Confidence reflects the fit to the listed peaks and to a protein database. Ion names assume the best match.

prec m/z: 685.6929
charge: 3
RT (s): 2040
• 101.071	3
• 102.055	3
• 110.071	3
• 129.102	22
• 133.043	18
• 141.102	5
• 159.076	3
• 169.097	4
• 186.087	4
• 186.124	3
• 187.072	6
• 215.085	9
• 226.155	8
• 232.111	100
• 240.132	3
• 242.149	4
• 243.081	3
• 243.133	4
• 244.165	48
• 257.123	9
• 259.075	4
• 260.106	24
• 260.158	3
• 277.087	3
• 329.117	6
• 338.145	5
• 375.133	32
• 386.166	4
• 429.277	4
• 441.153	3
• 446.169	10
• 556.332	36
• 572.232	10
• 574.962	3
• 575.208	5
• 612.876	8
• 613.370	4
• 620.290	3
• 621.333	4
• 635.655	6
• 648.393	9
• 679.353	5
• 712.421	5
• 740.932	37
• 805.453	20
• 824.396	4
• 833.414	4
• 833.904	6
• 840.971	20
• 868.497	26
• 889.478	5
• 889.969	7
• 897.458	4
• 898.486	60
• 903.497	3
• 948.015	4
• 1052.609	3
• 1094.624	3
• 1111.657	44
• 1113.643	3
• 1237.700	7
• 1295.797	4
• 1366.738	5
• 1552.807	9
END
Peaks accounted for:
- 244.165: y2 +PK
- 429.277: y4 +GK
- 1111.657: y11
- 556.332: y11++
- 612.876: y12++ +I
- 648.393: y13++ +A
- 712.421: y14++ +Q
- 740.932: y15++ +G
- 805.453: y16++ +E
- 840.971: y17++ +A
- 898.486: y18++ +D
- 948.015: y19++ +V
- 260.106: b2 +C(+57.02)V
- 375.133: b3 +D
- 446.169: b4 +A
- 575.208: b5 +E
- 129.102: y1-H2O
- 226.155: y2-H2O
- 1094.624: y11-NH3
- 889.478: y18-H2O++
- 889.969: y18-NH3++
- 897.458: b18-H2O++
- 133.043: a1
- 232.111: a2
- 159.076: int(GT)
- 186.087: int(GQ)
- 186.124: int(GK)
- 187.072: int(DA)
- 242.149: int(AIG)
- 257.123: int(GQA)
- 386.166: int(AEGQ)
- 101.071: imm Q
- 102.055: imm E
Candidate: C(+57.02)VDAEGQAIPGTRSAIGKPK
Match probability: 0.99
Error: -0.5 ppm
Explained intensity: 78%
Protein: Thyroglobulin (TG, P01266)
Protein positions: 705-724
Species: Homo sapiens

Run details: Sample from Homo sapiens. The peptide ions were fragmented by HCD.